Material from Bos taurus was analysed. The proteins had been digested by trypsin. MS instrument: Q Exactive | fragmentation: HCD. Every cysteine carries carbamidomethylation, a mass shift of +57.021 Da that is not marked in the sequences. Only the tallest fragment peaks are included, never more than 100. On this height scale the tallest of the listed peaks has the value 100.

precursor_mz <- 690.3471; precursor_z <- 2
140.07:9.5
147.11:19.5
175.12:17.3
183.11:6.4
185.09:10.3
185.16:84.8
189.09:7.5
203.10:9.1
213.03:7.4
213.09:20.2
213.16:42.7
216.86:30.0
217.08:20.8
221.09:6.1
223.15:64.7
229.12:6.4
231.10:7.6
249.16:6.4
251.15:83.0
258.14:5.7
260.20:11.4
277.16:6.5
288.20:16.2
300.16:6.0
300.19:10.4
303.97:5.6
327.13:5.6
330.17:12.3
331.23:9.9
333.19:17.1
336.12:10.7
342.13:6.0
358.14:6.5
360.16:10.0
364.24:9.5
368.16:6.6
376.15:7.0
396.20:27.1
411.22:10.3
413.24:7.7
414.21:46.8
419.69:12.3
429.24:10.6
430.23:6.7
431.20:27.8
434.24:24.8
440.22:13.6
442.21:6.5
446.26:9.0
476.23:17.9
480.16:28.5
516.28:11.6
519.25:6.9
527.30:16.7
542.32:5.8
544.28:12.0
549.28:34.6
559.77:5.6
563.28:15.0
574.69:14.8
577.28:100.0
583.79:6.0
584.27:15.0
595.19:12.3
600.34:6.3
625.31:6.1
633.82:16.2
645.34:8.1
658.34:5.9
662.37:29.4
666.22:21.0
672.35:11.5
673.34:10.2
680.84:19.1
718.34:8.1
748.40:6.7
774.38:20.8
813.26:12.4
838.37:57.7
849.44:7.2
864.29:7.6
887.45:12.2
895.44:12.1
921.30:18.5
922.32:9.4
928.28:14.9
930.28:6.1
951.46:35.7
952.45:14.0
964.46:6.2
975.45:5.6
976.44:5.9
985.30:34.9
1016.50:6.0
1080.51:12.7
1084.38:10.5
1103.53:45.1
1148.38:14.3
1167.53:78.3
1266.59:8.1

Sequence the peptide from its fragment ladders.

The precursor m/z of 690.3471 at charge 2+ translates to a neutral mass of 1378.680 Da.

y ladder as read from the C-terminus, with water plus a proton (19.018) as the base:
y1 175.12: +156.10 = R
y3 333.19: +158.07 = possibly A + S, or G + T
y4 434.24: +101.05 = T
y5 563.28: +129.04 = E
y7 838.37: +275.09 = possibly M(+15.99) + Q
y8 951.46: +113.09 = L/I
y10 1167.53: +216.07 = possibly D + T, or E + S
y11 1266.59: +99.06 = V
MH+ - last y ion: 113.10 = L/I

From a start of one proton (1.007), the b ions read from the N-terminal end:
b2 213.16: +212.15 = possibly L/I + V
b3 300.19: +87.03 = S
b4 429.24: +129.05 = E
b5 542.32: +113.08 = L/I

Result: LVSEL{275.09}ET{158.07}R, incomplete where a mass is shown. L is written for L/I.

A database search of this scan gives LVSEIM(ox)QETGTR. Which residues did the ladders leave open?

M(ox)Q accounts for the 275.09 gap (calc. 275.094).
GT accounts for the 158.07 gap (calc. 158.069).
Calculated mass 1378.676 Da; observed 1378.680 Da.

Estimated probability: 99%
What each peak is:
175.12 y1
185.16 a2
213.16 b2
300.19 b3
330.17 internal-SEI
333.19 y3
411.22 b4-18
419.69 y7^2+
429.24 b4
434.24 y4
476.23 y8^2+
542.32 b5
563.28 y5
584.27 y10^2+
774.38 y7-64
838.37 y7
951.46 y8
1016.50 y9-64
1103.53 y10-64
1167.53 y10
1266.59 y11